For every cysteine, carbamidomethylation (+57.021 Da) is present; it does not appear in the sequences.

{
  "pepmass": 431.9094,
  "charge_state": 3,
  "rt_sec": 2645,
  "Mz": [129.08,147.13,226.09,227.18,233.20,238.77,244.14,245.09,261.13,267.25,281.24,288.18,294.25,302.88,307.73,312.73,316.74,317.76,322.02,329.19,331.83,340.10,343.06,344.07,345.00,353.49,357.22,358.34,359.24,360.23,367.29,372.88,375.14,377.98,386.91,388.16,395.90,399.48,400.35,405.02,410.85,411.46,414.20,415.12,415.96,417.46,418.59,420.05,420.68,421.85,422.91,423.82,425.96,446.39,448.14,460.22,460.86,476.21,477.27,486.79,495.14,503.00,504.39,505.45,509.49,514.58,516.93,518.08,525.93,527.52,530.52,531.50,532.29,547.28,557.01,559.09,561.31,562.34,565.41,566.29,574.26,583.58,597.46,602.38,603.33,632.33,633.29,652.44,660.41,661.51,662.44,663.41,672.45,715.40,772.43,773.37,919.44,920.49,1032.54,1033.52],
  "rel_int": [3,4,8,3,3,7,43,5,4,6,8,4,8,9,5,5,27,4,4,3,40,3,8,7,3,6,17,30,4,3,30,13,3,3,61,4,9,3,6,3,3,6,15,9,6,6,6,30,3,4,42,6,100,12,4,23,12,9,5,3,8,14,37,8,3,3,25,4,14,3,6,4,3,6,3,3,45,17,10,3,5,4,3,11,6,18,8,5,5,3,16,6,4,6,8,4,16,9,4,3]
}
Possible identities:
1. AREFGATGFIPK, confident, 99%
PTMs: none | Elemental formula: C60H92N16O16 | Theoretical neutral mass: 1292.6877 Da | Error: +14.4 ppm | Intensity explained: 54% | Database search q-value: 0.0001 | Neutral mass: 1292.706 Da | Order taken from the database: A1-A6, T7-G8, F9-I10
Peak annotations:
- 147.13: y1
- 244.14: y2
- 504.39: y4
- 662.44: y6
- 331.83: y6++
- 632.33: b6
- 316.74: b6++
- 525.93: b10++
- 129.08: y1-H2O
- 1032.54: b10-H2O
- 516.93: b10-H2O++
- 565.41: b11-H2O++
- 329.19: a3
- 281.24: b5++ or y5++
- 357.22: b3 or y3
- 358.34: b7-H2O++ or y7-H2O++
- 367.29: y7++ or b7++
- 386.91: b8-H2O++ or y8-H2O++
- 395.90: y8++ or b8++
- 460.22: b9-H2O++ or y9-H2O++
- 561.31: b5 or y5
- 425.96: p-H2O+++
- 505.45: y4 isotope
- 633.29: b6 isotope
- 663.41: y6 isotope

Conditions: Sample conditions: organism: Azotobacter chroococcum; strain: NCIMB 8003; material: cells. Digest: trypsin. Which instrument and fragmentation? Orbitrap Fusion and CID. Expect fragment mass errors of up to 0.5 m/z.